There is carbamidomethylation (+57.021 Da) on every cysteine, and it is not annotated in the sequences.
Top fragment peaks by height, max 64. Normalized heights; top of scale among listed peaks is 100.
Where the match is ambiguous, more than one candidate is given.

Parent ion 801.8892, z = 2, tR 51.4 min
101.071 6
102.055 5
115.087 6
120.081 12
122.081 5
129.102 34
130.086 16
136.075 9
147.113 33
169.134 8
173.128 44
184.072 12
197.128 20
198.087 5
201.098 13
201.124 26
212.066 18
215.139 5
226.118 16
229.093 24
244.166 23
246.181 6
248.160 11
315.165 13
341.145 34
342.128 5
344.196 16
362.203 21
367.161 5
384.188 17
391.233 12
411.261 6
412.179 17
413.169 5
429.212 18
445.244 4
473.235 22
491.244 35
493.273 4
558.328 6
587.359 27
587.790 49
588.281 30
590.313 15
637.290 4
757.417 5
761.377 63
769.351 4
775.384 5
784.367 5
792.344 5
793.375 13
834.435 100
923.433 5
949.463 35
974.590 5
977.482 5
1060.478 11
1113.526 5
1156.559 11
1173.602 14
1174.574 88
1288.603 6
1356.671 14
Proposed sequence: SLNNPQDPFVENTK
Posterior probability: 99%
Modifications: none; Precursor mass error: -2.9 ppm; Explained intensity: 66%; Bonds covered: 10 of 13; Residues the ladder does not order: S1-L2, P5-Q6, P8-F9
Ion assignments:
101.071 6 imm(Q)
102.055 5 imm(E)
115.087 6 ?
120.081 12 imm(F)
122.081 5 ?
129.102 34 y1-H2O
130.086 16 y1-NH3
136.075 9 ?
147.113 33 y1
169.134 8 ?
173.128 44 a2
184.072 12 ?
197.128 20 ?
198.087 5 ?
201.098 13 int. NN-CO
201.124 26 b2
212.066 18 ?
215.139 5 ?
226.118 16 int. PQ
229.093 24 int. NN
244.166 23 ?
246.181 6 ?
248.160 11 y2
315.165 13 b3
341.145 34 int. PQD
342.128 5 ?
344.196 16 y3-H2O
362.203 21 y3
367.161 5 ?
384.188 17 ?
391.233 12 ?
411.261 6 ?
412.179 17 b4-NH3
413.169 5 ?
429.212 18 b4
445.244 4 ?
473.235 22 y4-H2O
491.244 35 y4
493.273 4 ?
558.328 6 ?
587.359 27 ?
587.790 49 y10++
588.281 30 ?
590.313 15 y5
637.290 4 b6-NH3
757.417 5 ?
761.377 63 ?
769.351 4 b7
775.384 5 ?
784.367 5 ?
792.344 5 ?
793.375 13 precursor-NH3++
834.435 100 y7
923.433 5 ?
949.463 35 y8
974.590 5 ?
977.482 5 ?
1060.478 11 ?
1113.526 5 ?
1156.559 11 y10-H2O
1173.602 14 ?
1174.574 88 y10
1288.603 6 ?
1356.671 14 ?

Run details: Sample organism: Homo sapiens. Sample conditions: method: Q Exactive, LC-MS/MS. Acquired with HCD fragmentation.